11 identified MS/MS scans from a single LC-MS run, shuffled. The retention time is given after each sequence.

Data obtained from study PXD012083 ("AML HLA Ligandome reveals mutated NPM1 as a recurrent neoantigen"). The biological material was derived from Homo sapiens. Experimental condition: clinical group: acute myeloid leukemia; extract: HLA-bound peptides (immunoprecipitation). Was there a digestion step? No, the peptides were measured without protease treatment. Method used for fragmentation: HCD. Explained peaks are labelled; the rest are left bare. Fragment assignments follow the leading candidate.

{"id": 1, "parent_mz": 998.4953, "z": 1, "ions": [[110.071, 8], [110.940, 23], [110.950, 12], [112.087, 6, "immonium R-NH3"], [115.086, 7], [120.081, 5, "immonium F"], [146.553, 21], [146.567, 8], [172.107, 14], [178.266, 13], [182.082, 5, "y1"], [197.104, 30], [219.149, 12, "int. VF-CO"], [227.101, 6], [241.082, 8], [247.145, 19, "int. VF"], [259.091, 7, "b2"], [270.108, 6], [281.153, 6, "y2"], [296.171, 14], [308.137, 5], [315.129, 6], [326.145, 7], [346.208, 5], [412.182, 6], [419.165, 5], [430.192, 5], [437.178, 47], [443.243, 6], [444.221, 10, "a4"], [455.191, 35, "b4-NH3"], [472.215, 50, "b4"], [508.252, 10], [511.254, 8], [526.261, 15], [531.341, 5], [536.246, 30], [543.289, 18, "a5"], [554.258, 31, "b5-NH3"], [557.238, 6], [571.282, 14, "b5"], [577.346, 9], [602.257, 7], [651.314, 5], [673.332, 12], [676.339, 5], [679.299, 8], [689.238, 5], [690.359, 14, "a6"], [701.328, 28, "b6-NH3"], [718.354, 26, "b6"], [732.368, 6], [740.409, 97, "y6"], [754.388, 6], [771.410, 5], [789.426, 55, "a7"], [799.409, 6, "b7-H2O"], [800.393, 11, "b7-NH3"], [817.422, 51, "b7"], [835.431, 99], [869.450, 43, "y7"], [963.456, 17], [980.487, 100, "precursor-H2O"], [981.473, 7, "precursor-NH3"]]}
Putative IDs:
1. EEGRVFVY (0.99)
Recorded at 61.3 min

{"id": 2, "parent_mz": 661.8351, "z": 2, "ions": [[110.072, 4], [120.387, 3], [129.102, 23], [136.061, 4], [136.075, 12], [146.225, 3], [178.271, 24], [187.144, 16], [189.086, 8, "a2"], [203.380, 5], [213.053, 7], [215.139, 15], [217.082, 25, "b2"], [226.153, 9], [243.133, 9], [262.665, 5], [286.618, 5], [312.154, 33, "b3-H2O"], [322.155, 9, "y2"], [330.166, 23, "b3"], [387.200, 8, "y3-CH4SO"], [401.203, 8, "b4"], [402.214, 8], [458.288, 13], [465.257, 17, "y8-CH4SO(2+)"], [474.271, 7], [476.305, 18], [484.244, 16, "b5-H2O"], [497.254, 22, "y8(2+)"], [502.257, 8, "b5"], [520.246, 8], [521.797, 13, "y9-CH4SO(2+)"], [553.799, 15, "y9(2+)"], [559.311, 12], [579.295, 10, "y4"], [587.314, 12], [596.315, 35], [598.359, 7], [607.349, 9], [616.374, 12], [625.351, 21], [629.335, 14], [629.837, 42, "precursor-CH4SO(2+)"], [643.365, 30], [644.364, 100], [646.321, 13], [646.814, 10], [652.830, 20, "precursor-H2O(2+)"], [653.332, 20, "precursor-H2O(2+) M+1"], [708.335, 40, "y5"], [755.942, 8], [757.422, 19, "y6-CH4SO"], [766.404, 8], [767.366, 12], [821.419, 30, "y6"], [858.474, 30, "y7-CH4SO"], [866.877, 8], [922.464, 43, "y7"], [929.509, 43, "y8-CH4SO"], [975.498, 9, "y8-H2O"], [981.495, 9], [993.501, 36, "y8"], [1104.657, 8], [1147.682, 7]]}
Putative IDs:
1. DTIATIEKEM[Oxidation]R (0.99)
Recorded at 48.7 min

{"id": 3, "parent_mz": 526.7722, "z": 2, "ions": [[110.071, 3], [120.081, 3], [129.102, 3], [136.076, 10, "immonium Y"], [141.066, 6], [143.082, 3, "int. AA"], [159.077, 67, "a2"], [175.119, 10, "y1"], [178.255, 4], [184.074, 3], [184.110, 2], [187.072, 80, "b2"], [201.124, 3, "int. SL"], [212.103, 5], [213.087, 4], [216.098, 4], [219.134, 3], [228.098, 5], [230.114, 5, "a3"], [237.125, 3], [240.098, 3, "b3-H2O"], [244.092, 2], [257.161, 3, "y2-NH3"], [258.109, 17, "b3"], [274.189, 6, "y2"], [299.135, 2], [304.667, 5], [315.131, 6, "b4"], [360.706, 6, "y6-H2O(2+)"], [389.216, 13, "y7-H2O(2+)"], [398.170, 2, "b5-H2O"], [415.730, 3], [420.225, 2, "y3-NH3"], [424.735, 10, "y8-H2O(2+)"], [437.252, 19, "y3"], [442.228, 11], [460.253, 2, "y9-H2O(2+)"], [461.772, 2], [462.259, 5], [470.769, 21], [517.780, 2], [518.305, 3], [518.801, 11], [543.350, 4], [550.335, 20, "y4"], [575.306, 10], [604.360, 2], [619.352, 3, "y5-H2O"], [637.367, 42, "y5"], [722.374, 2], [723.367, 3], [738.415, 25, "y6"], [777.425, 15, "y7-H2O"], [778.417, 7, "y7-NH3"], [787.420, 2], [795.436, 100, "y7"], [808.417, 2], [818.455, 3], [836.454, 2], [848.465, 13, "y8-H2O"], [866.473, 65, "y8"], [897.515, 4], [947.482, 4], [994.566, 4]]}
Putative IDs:
1. DAAGTSLYVR (0.99)
Recorded at 47.4 min

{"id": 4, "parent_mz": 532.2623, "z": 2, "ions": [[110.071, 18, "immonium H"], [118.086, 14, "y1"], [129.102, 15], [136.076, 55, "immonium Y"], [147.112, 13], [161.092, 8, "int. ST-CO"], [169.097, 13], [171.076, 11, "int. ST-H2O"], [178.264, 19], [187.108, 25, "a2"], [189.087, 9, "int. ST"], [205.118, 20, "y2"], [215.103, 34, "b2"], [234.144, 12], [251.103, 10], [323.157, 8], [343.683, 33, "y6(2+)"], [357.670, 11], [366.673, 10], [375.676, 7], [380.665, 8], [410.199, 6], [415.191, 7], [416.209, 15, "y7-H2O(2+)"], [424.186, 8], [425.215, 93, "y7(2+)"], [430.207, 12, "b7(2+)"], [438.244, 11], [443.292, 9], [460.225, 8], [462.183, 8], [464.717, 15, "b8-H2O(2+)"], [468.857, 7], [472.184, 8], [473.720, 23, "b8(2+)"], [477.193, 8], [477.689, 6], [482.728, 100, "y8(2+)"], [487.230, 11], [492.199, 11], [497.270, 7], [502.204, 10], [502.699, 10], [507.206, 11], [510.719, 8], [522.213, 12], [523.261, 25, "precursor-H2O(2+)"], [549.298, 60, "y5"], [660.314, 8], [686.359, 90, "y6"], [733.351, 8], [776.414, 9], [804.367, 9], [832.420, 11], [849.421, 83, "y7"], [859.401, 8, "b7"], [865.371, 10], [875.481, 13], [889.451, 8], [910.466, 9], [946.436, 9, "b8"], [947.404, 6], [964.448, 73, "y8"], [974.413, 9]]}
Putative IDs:
1. VDYHRSTSV (0.99)
Recorded at 27.0 min

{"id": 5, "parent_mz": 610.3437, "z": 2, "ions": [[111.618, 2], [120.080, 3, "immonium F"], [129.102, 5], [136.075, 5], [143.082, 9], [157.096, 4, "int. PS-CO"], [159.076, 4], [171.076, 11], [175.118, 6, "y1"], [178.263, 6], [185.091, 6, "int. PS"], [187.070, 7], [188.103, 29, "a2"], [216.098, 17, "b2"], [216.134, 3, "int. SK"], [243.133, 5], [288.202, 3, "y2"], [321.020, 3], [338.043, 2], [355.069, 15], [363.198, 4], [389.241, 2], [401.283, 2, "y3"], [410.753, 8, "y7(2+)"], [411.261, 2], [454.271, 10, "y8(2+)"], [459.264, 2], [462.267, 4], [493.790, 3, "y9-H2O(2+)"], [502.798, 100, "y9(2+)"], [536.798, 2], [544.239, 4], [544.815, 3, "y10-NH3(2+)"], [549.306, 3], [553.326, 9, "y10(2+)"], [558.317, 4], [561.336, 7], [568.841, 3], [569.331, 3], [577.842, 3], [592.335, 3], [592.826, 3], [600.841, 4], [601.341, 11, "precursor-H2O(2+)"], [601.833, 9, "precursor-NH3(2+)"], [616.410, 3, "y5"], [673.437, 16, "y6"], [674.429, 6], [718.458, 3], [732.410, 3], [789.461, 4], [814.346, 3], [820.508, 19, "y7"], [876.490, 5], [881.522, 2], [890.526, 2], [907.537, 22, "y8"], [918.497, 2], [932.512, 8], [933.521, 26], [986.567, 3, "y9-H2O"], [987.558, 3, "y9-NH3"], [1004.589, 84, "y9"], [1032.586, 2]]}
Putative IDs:
1. NTPSFGSKIIR (0.99)
Apparently also in the isolation window: DAVGSNIVVSTR (2+), giving 187.070 -> b2, 363.198 -> y3, 462.267 -> y4, 544.239 -> b6, 561.336 -> y5, 932.512 -> y9
Recorded at 50.2 min

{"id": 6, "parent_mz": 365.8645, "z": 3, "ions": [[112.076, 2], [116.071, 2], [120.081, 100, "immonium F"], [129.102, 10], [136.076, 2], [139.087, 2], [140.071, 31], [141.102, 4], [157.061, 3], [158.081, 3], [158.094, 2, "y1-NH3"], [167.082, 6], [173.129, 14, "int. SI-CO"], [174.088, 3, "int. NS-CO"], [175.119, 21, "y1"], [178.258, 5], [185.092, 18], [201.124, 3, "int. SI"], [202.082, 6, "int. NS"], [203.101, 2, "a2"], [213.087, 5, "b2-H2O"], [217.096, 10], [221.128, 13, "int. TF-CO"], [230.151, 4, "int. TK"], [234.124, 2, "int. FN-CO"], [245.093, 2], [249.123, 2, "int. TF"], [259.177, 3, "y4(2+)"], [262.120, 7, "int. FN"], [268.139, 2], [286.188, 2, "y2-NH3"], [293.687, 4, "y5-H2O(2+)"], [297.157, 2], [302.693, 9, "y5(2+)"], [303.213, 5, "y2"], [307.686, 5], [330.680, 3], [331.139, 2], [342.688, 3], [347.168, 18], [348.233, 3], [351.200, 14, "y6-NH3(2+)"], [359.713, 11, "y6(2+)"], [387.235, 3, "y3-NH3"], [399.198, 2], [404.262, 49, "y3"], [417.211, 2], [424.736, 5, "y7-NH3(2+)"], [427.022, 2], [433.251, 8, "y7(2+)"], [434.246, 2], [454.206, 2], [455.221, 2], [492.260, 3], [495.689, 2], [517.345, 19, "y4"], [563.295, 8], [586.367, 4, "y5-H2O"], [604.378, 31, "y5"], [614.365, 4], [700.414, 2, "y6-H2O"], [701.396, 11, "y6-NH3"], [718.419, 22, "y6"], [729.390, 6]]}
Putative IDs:
1. ETFNSITKR (0.99)
Recorded at 35.5 min

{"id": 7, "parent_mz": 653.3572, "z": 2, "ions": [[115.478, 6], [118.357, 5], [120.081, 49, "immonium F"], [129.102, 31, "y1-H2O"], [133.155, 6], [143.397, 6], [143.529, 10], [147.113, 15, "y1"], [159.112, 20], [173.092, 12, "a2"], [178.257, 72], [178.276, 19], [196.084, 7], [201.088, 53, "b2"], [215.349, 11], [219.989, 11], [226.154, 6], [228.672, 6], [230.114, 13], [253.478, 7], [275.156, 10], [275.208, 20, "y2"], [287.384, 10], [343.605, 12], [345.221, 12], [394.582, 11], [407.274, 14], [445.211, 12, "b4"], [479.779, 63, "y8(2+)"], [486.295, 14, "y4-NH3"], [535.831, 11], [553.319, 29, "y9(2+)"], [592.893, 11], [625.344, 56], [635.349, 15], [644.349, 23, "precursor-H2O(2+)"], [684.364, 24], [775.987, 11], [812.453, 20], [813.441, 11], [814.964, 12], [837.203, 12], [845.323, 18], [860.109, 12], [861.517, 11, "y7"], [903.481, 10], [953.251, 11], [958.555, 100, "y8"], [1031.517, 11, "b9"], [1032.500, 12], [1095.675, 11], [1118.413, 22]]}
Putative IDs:
1. EAFPETKLDKK (0.98)
Recorded at 36.5 min

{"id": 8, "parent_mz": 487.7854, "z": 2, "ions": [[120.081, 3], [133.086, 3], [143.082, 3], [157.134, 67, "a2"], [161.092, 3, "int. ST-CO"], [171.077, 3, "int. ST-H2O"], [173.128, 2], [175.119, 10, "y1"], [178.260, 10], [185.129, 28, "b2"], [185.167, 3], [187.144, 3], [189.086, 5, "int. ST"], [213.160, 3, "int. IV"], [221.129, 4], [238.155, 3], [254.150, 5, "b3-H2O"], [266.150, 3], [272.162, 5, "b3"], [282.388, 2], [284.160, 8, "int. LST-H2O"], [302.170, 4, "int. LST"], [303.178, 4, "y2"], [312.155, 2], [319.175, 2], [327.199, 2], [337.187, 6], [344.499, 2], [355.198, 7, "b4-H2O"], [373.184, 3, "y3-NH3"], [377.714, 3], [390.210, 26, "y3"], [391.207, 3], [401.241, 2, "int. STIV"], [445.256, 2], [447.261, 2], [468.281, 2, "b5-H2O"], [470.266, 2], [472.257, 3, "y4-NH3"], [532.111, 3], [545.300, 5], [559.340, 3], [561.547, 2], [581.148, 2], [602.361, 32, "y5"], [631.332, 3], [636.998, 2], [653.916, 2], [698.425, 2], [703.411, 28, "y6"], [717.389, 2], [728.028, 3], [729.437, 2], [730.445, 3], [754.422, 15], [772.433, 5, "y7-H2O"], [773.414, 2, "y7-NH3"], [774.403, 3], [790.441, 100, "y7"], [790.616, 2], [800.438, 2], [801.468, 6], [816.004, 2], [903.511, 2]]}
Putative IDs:
1. ALSTIVSQR (0.99)
Recorded at 46.2 min

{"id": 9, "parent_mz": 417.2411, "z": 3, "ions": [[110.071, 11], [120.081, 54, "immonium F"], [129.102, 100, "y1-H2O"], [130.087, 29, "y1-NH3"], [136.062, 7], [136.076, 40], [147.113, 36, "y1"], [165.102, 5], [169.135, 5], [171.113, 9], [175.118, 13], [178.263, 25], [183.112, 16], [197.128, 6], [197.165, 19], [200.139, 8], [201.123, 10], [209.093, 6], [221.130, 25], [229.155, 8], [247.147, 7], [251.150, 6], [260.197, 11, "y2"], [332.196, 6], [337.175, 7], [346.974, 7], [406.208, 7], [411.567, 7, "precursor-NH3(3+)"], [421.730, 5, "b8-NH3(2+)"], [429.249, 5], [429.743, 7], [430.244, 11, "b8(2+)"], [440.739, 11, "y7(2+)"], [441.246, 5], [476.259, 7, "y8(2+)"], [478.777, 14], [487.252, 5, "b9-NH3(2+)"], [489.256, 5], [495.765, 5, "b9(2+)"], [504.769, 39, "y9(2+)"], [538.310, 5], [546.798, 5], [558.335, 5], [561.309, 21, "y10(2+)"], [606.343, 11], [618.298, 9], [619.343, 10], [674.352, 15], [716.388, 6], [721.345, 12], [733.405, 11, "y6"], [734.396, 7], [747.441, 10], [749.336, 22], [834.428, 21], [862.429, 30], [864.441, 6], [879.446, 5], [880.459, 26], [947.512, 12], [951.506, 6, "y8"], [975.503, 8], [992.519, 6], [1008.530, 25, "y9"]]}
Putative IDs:
1. KIGAFGREMLK (0.99)
Recorded at 49.8 min

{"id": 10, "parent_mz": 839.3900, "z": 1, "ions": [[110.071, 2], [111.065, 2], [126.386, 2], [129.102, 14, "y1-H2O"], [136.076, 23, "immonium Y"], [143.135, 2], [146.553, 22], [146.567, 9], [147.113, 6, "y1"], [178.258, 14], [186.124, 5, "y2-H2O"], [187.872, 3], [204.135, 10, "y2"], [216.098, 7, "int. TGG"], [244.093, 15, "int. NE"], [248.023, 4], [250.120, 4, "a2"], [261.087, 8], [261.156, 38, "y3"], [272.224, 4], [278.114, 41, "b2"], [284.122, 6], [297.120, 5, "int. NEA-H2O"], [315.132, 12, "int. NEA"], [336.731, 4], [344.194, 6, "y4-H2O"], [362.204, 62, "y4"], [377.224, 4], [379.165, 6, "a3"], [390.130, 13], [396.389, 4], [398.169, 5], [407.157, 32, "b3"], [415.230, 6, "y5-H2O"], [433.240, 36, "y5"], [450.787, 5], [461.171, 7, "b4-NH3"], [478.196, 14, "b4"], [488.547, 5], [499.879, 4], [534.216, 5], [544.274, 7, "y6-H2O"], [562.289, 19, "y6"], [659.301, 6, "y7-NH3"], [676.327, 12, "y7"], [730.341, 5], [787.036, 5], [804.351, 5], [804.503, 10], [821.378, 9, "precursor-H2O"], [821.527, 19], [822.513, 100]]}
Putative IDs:
1. YNEATGGK (0.99)
Recorded at 38.1 min

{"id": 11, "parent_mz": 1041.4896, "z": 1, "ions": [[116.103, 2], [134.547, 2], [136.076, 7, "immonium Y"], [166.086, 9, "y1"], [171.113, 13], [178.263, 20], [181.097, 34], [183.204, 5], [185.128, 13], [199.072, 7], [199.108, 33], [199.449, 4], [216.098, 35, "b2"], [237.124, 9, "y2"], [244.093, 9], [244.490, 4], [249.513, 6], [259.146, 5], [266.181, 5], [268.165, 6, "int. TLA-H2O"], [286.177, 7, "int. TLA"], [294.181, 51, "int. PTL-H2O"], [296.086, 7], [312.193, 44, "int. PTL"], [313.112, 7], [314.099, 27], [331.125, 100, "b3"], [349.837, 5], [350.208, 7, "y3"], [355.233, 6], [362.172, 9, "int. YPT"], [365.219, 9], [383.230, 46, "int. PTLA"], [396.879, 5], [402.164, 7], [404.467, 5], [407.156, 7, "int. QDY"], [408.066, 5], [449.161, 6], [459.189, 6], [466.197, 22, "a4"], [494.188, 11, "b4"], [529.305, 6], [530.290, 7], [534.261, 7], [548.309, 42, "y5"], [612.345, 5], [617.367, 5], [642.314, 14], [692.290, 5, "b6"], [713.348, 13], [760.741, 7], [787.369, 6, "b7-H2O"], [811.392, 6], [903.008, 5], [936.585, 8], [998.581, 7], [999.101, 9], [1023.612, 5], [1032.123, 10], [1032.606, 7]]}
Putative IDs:
1. SQDYPTLAF (0.99)
Recorded at 89.1 min